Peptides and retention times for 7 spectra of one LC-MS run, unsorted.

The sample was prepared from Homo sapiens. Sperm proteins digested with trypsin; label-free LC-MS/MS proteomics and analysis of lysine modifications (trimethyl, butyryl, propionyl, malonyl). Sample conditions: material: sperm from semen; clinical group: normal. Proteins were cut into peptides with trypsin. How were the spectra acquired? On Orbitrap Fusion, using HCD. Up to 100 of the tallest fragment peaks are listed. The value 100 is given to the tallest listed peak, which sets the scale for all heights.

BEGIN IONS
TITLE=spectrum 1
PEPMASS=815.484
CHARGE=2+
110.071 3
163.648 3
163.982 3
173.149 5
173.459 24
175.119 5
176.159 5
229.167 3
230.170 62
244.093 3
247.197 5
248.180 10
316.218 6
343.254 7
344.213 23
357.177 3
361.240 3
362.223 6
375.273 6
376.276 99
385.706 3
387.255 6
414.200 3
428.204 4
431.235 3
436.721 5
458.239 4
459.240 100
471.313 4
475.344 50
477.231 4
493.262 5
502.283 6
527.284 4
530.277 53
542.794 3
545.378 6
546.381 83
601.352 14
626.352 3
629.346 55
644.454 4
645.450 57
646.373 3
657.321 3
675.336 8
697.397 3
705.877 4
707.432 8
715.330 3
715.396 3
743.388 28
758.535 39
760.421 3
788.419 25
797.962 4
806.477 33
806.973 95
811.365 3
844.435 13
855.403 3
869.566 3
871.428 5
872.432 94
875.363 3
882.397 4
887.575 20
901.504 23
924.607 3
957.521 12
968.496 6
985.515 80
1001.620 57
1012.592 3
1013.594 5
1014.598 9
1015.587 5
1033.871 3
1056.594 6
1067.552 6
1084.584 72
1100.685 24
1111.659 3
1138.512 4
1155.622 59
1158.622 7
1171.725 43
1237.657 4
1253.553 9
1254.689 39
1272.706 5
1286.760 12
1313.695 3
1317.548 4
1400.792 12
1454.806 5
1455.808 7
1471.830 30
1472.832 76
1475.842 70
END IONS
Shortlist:
* [TMT6plex]-NDAVNEIVAVK[TMT6plex] - firm, 99%
Assigned peaks: intact tag at 230.170, internal NE at 244.093, a(1) at 316.218, b(1) at 344.213, internal NEI at 357.177, y(1) at 376.276, internal AVNE at 414.200, b(2) at 459.240, y(2) at 475.344, a(3) at 502.283, b(3) at 530.277, y(3) at 546.381, a(4) at 601.352, b(4) at 629.346, y(4) at 645.450, a(5) at 715.396, b(5) at 743.388, y(5) at 758.535, parent-H2O++ at 806.477, parent-NH3++ at 806.973, a(6) at 844.435, b(6)-NH3 at 855.403, y(6)-H2O at 869.566, b(6) at 872.432, y(6) at 887.575, a(7) at 957.521, b(7)-NH3 at 968.496, b(7) at 985.515, y(7) at 1001.620, a(8) at 1056.594, b(8)-NH3 at 1067.552, b(8) at 1084.584, y(8) at 1100.685, b(9) at 1155.622, y(9) at 1171.725, b(10)-NH3 at 1237.657, b(10) at 1254.689, y(10) at 1286.760
Elution time: 24.6 minutes

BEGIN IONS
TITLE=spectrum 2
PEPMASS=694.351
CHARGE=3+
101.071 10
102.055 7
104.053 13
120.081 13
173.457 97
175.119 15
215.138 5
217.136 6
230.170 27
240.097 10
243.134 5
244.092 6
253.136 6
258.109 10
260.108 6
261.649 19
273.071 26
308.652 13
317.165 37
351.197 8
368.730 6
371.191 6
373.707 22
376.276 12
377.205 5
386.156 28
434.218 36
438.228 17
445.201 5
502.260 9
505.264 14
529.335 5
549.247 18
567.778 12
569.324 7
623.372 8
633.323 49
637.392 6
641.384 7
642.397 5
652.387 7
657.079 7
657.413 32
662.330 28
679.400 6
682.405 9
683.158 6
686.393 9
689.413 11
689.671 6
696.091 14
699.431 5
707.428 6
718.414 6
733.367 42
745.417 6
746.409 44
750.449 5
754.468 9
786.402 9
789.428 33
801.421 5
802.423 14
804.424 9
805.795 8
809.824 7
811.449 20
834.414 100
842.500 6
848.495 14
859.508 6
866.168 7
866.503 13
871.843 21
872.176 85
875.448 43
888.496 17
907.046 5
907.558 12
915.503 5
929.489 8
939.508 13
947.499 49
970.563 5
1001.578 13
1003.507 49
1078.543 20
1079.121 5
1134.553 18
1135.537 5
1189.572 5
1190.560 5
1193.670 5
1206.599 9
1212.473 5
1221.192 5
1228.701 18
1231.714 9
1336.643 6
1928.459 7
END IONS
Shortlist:
* [TMT6plex]-M[Oxidation]QQLEQMLTALDQMR - firm, 99%
Assigned peaks: Imm-Q at 101.071, Imm-E at 102.055, Imm-M at 104.053, y(1) at 175.119, intact tag at 230.170, internal QLE at 371.191, b(1) at 377.205, y(3) at 434.218, b(2) at 505.264, y(4) at 549.247, b(3)-CH4SO at 569.324, b(3) at 633.323, y(5) at 662.330, b(4)-CH4SO at 682.405, a(4) at 718.414, y(6) at 733.367, b(4) at 746.409, b(5)-CH4SO at 811.449, y(7) at 834.414, b(5) at 875.448, y(8)-H2O at 929.489, b(6)-CH4SO at 939.508, y(8) at 947.499, b(6) at 1003.507, y(9) at 1078.543, b(7) at 1134.553, y(10)-NH3 at 1189.572, y(10) at 1206.599
Elution time: 35.6 minutes

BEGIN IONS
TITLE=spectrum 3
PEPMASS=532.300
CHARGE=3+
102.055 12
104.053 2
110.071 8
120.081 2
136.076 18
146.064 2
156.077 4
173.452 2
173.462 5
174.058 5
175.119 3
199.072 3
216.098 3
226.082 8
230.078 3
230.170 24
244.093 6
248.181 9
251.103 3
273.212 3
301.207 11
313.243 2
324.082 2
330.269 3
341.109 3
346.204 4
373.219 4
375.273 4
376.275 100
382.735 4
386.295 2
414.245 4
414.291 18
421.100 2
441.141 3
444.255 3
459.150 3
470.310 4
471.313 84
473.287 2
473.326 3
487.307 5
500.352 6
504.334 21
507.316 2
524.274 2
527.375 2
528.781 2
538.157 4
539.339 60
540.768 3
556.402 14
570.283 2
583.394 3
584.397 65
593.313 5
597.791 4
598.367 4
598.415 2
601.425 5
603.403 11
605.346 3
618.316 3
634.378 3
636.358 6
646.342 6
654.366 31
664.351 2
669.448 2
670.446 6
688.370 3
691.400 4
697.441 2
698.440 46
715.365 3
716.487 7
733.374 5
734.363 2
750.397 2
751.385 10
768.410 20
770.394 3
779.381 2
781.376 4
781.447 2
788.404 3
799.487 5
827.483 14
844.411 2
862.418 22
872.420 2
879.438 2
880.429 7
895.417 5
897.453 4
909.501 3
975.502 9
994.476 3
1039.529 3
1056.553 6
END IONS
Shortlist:
* [TMT6plex]-ALGLNENDYK[TMT6plex] - firm, 99%
Assigned peaks: Imm-E at 102.055, Imm-Y at 136.076, internal NE-CO at 216.098, internal NE-H2O at 226.082, internal ND at 230.078, intact tag at 230.170, internal NE at 244.093, a(1) at 273.212, b(1) at 301.207, y(1) at 376.275, a(2) at 386.295, b(2) at 414.291, b(3) at 471.313, y(2) at 539.339, a(4) at 556.402, b(4) at 584.397, y(3)-H2O at 636.358, y(3) at 654.366, a(5) at 670.446, b(5) at 698.440, y(4)-H2O at 750.397, y(4)-NH3 at 751.385, y(4) at 768.410, a(6) at 799.487, b(6) at 827.483, y(5)-H2O at 879.438, y(5)-NH3 at 880.429, y(5) at 897.453, y(6)-NH3 at 994.476, b(8)-NH3 at 1039.529, b(8) at 1056.553
Elution time: 22.7 minutes

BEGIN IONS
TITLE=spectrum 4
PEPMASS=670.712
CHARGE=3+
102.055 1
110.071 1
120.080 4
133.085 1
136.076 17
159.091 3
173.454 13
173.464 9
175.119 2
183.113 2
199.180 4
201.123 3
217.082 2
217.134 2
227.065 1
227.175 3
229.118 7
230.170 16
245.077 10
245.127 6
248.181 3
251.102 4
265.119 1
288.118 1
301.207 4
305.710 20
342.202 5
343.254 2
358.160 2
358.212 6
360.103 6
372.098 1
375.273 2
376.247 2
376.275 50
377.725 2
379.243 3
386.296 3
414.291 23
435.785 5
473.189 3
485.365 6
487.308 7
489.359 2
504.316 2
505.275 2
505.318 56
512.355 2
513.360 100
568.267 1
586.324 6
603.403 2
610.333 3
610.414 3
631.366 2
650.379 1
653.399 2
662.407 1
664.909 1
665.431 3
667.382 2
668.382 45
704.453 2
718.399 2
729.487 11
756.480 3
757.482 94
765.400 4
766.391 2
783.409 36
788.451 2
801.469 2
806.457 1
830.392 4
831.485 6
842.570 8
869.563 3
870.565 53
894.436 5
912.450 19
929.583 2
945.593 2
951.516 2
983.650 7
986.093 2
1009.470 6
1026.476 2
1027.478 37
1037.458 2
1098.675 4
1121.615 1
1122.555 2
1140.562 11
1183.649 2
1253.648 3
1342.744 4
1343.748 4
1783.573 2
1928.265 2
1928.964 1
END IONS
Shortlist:
* [TMT6plex]-ALVPFLLDEDYEK[TMT6plex] - firm, 99%
Assigned peaks: Imm-E at 102.055, Imm-F at 120.080, Imm-Y at 136.076, internal LL-CO at 199.180, internal LD-CO at 201.123, internal DE-CO at 217.082, internal PF-CO at 217.134, internal DE-H2O at 227.065, internal LL at 227.175, internal LD at 229.118, intact tag at 230.170, internal DE at 245.077, internal PF at 245.127, b(1) at 301.207, internal LLD at 342.202, internal LDE at 358.160, internal PFL at 358.212, internal DED at 360.103, y(1) at 376.275, a(2) at 386.296, b(2) at 414.291, internal LDED at 473.189, a(3) at 485.365, y(2)-H2O at 487.308, y(2) at 505.318, b(3) at 513.360, internal PFLLD at 586.324, b(4) at 610.414, y(3) at 668.382, a(5) at 729.487, b(5) at 757.482, y(4)-H2O at 765.400, y(4) at 783.409, a(6) at 842.570, b(6) at 870.565, y(5)-H2O at 894.436, y(5) at 912.450, b(7) at 983.650, y(6)-H2O at 1009.470, y(6) at 1027.478, b(8) at 1098.675, y(7)-H2O at 1122.555, y(7) at 1140.562, y(8) at 1253.648, b(10) at 1342.744, b(10) isotope at 1343.748
Elution time: 35.1 minutes

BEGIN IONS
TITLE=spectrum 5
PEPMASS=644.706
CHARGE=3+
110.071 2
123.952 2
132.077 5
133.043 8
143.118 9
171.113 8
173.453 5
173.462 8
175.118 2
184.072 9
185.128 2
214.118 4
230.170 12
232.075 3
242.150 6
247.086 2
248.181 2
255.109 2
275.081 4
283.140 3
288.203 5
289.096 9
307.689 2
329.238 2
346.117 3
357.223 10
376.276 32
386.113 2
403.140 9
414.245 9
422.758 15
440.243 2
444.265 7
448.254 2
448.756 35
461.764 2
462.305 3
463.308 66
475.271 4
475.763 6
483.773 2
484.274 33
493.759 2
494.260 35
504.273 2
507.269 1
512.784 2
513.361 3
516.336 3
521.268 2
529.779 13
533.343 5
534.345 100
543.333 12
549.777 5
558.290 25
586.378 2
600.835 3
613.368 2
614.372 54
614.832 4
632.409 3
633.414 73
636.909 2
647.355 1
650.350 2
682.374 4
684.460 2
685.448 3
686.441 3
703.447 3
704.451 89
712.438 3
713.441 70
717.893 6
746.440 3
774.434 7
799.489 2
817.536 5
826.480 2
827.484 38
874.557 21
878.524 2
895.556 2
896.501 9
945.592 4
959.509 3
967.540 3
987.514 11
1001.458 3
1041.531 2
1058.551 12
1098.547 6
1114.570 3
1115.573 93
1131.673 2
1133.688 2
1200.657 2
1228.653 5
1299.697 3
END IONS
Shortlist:
* [TMT6plex]-VDVAVNC[Carbamidomethyl]AGIAVASK[TMT6plex] - firm, 99%
Assigned peaks: Imm-C(cam) at 133.043, internal VA-CO at 143.118, internal VA at 171.113, internal IA at 185.128, internal VN at 214.118, intact tag at 230.170, internal C[Carbamidomethyl]A at 232.075, internal AGI at 242.150, internal NC[Carbamidomethyl]-CO at 247.086, internal NC[Carbamidomethyl] at 275.081, internal C[Carbamidomethyl]AG at 289.096, b(1) at 329.238, internal NC[Carbamidomethyl]A at 346.117, y(1) at 376.276, internal NC[Carbamidomethyl]AG at 403.140, b(2) at 444.265, y(2) at 463.308, y(3)-H2O at 516.336, y(3) at 534.345, b(3) at 543.333, a(4) at 586.378, b(4) at 614.372, y(4) at 633.414, a(5) at 685.448, y(5)-H2O at 686.441, y(5) at 704.451, b(5) at 713.441, a(6) at 799.489, y(6) at 817.536, b(6) at 827.484, y(7) at 874.557, y(8) at 945.592, b(7) at 987.514, b(8)-NH3 at 1041.531, b(8) at 1058.551, b(9)-NH3 at 1098.547, b(9) at 1115.573, a(10) at 1200.657, b(10) at 1228.653, b(11) at 1299.697
Elution time: 26.0 minutes

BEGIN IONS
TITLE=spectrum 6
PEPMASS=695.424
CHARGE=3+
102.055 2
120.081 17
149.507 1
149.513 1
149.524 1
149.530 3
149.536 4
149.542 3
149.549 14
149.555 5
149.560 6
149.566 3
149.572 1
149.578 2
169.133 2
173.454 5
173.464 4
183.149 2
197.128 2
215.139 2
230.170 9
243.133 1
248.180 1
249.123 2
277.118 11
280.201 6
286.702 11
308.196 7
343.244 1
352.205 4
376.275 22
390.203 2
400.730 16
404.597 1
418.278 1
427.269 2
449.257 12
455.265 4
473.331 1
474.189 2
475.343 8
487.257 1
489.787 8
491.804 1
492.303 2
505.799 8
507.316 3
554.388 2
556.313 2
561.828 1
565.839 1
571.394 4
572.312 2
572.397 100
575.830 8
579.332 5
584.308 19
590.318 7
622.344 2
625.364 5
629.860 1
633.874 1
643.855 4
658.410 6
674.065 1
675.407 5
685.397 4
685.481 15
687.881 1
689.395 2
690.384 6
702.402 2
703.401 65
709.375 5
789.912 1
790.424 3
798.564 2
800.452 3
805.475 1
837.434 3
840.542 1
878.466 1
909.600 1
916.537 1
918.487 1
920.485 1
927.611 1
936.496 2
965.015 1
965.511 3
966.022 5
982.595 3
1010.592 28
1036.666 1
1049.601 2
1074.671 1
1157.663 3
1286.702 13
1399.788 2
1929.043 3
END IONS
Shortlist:
* [TMT6plex]-IC[Carbamidomethyl]SLPPIFEILPVK[TMT6plex] - firm, 99%
Assigned peaks: Imm-E at 102.055, Imm-F at 120.081, internal PV-CO at 169.133, internal PV at 197.128, internal EI-CO at 215.139, intact tag at 230.170, internal EI at 243.133, internal FE-CO at 249.123, internal FE at 277.118, y(3)++ at 286.702, internal LPP at 308.196, y(4)++ at 343.244, y(1) at 376.275, internal IFE at 390.203, internal PPIF at 455.265, y(2) at 475.343, internal PIFE at 487.257, y(3)-H2O at 554.388, b(3)-H2O at 572.312, y(3) at 572.397, internal PPIFE at 584.308, b(3) at 590.318, a(4) at 675.407, b(4)-H2O at 685.397, y(4) at 685.481, b(4) at 703.401, y(5) at 798.564, b(5) at 800.452, y(6)-H2O at 909.600, y(6) at 927.611, a(7) at 982.595, b(7) at 1010.592, y(7) at 1074.671, b(8) at 1157.663, b(9) at 1286.702, b(10) at 1399.788
Probable second peptide in the scan: [TMT6plex]-K[TMT6plex]FEDATVQSDMK[TMT6plex], charge 3, m/z 696.05; its peaks: y(2) at 507.316, y(3) at 622.344, y(4) at 709.375, y(5) at 837.434, y(6) at 936.496, b(5) at 1049.601
Elution time: 37.5 minutes

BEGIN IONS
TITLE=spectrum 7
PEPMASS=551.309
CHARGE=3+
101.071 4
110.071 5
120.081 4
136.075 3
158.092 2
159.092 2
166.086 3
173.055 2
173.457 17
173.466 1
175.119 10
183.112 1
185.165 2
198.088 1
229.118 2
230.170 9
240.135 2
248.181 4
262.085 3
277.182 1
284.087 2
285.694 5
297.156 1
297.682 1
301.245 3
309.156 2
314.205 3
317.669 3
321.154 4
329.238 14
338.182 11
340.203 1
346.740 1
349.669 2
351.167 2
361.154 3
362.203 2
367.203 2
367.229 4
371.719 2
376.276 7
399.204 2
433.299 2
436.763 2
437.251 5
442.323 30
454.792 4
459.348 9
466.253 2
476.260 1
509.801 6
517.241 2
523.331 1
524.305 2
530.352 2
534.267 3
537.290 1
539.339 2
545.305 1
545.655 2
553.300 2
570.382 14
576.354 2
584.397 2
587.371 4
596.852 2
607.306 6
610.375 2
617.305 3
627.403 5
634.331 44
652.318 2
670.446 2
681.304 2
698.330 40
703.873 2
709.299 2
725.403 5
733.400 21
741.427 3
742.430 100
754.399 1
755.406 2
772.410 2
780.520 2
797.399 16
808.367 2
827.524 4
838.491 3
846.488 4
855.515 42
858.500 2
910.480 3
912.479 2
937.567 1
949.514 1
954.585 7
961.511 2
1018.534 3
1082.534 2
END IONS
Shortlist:
* [TMT6plex]-VLQGDLVM[Oxidation]NVYR - firm, 99%
Assigned peaks: Imm-Q at 101.071, Imm-Y at 136.075, y(1)-NH3 at 158.092, internal GD at 173.055, y(1) at 175.119, internal DL at 229.118, intact tag at 230.170, internal M[Oxidation]N at 262.085, a(1) at 301.245, y(5)-CH4SO++ at 317.669, y(2)-NH3 at 321.154, b(1) at 329.238, y(2) at 338.182, y(5)++ at 349.669, internal VM[Oxidation]N at 361.154, y(6)-CH4SO++ at 367.203, y(6)++ at 399.204, y(3) at 437.251, b(2) at 442.323, y(4)-NH3 at 534.267, parent-H2O+++ at 545.305, b(3) at 570.382, b(4)-NH3 at 610.375, b(4) at 627.403, y(5)-CH4SO at 634.331, y(5)-NH3 at 681.304, y(5) at 698.330, b(5)-NH3 at 725.403, y(6)-CH4SO at 733.400, b(5) at 742.430, y(6) at 797.399, a(6) at 827.524, b(6)-NH3 at 838.491, y(7)-CH4SO at 846.488, b(6) at 855.515, y(7) at 910.480, b(7) at 954.585, y(8)-CH4SO at 961.511, y(9)-CH4SO at 1018.534, y(9) at 1082.534
Elution time: 26.3 minutes